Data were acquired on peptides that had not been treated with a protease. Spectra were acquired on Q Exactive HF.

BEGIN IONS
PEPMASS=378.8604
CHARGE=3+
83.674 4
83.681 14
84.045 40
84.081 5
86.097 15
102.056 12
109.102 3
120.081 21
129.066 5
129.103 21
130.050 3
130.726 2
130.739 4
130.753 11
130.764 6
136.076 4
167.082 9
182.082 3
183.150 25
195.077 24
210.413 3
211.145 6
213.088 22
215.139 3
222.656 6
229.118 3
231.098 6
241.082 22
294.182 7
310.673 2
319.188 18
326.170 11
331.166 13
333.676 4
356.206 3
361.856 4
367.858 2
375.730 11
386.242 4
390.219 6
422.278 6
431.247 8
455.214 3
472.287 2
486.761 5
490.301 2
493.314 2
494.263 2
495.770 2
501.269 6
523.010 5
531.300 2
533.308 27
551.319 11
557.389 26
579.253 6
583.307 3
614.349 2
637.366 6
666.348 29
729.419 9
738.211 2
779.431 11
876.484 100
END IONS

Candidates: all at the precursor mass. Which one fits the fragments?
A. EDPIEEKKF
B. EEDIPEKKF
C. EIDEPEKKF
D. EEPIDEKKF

EEPIDEKKF, labeled D. In terms of matched b and y ions, the counts are 4 for A, 4 for B, 3 for C and 8 for D.

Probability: 0.99
Matched peaks:
ion	m/z
immonium E-H2O	84.045
immonium K-NH3	84.081
immonium L/I	86.097
a1+	102.056
immonium F	120.081
PI-CO internal	183.150
PI internal	211.145
ID internal	229.118
a2+	231.098
b2-H2O+	241.082
y2+	294.182
PID internal	326.170
y5++	333.676
EKK internal	386.242
y6++	390.219
y3+	422.278
EPID internal	455.214
y8-H2O++	494.263
DEKK internal	501.269
y4-H2O+	533.308
y4+	551.319
PIDEK internal	583.307
y5+	666.348
y6+	779.431
y7+	876.484